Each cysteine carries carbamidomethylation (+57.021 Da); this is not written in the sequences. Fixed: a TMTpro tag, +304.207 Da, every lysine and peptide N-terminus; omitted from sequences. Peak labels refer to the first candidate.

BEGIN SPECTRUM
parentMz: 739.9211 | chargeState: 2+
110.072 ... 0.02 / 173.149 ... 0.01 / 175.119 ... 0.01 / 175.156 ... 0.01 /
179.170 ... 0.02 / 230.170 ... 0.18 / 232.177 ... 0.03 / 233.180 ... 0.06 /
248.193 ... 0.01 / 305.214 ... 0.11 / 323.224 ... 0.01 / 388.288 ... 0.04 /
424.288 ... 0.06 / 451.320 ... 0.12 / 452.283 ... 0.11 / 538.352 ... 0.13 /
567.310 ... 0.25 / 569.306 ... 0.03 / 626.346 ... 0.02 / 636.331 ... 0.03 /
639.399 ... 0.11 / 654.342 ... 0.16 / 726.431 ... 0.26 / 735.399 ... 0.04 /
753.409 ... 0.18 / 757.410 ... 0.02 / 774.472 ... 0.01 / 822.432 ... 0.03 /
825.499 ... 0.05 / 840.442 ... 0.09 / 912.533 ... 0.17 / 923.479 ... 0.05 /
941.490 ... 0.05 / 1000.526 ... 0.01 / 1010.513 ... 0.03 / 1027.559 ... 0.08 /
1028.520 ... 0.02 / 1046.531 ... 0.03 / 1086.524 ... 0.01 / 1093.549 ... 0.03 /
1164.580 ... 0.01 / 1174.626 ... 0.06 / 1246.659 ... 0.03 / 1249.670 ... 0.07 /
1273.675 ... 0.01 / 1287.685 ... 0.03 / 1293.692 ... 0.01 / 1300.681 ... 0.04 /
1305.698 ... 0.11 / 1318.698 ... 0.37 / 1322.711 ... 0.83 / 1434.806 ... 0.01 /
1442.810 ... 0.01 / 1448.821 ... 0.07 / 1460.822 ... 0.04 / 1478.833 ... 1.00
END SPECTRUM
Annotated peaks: 1478.833 parent, 726.431 y(4), 567.310 b(2), 753.409 b(4), 912.533 y(6), 654.342 b(3), 538.352 y(2), 451.320 y(1), 452.283 b(1), 305.214 whole tag, 639.399 y(3), 840.442 b(5), 1027.559 y(7), 424.288 a(1), 923.479 b(6)-H2O, 941.490 b(6), 825.499 y(5), 735.399 b(4)-H2O, 1010.513 b(7)-H2O, 822.432 b(5)-H2O, 636.331 b(3)-H2O, 1028.520 b(7), 626.346 a(3), 1000.526 a(7)
Call: FDSVSTSK
Match confidence: 99%
PTMs: only the fixed ones | Monoisotopic mass: 1477.8274 Da | Share of listed intensity explained: 58% | Bonds covered: 7 of 7 | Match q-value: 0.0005 | From protein: Synaptopodin-2 (SYNPO2, A0A9F2R280) | Protein's organism: Python bivittatus | Residues whose order the peaks leave open: none

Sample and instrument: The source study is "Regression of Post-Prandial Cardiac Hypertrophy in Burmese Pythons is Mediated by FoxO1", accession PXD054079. The sample was sourced from Python bivittatus. Sample conditions: material: heart ventricle tissue; mixed: pooled feeding timepoints (TMT multiplex). The proteins were cleaved with trypsin. Measured on Q Exactive HF-X. Processing: isotope clusters collapsed and converted to charge 1; other peaks left as measured.